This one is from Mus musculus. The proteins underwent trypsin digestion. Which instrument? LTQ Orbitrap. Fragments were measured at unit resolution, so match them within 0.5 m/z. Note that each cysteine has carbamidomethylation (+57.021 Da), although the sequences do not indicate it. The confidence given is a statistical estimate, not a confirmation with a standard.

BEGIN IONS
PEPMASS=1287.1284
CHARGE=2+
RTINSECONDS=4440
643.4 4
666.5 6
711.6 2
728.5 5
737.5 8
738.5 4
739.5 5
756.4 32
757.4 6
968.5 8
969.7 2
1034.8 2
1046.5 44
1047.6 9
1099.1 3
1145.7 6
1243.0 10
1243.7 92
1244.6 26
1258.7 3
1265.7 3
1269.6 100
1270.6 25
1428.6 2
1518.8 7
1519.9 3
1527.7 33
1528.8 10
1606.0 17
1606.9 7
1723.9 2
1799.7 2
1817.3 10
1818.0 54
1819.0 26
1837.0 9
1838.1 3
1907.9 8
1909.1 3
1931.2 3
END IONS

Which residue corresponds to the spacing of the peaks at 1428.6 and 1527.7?
The observed gap, 99.1, agrees with the residue mass of valine (V), 99.1.

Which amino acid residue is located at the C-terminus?
That is arginine (R).

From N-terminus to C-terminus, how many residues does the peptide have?
Peptide length = 23 residues.

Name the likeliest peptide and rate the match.
FNDEHIPDSPYLVPVIAPSDDAR[+6.0201]
Match probability: 99%

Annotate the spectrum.
643.4 is b5 | 666.5 is y6 | 711.6 is y13^2 | 728.5 is a6 | 737.5 is y7 | 739.5 is b6-NH3 | 756.4 is b6 | 757.4 is b6 M+1 | 968.5 is b8 | 969.7 is b8 M+1 | 1034.8 is y19^2 | 1046.5 is y10 | 1047.6 is y10 M+1 | 1099.1 is y20^2 | 1145.7 is y11 | 1258.7 is y12 | 1428.6 is b12 | 1518.8 is y14 | 1519.9 is y14 M+1 | 1527.7 is b13 | 1528.8 is b13 M+1 | 1606.0 is y15 | 1723.9 is b15 | 1818.0 is y17 | 1837.0 is b16 | 1838.1 is b16 M+1 | 1907.9 is b17 | 1909.1 is b17 M+1 | 1931.2 is y18

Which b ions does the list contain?
b5, b6, b8, b12, b13, b15, b16 and b17.

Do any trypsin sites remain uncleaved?
None.

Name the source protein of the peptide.
Filamin-B (Flnb, Q80X90), residues 2266 to 2288.

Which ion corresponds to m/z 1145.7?
Assignment for m/z 1145.7: y11, i.e. the last 11 residues (VPVIAPSDDAR), charge 1+.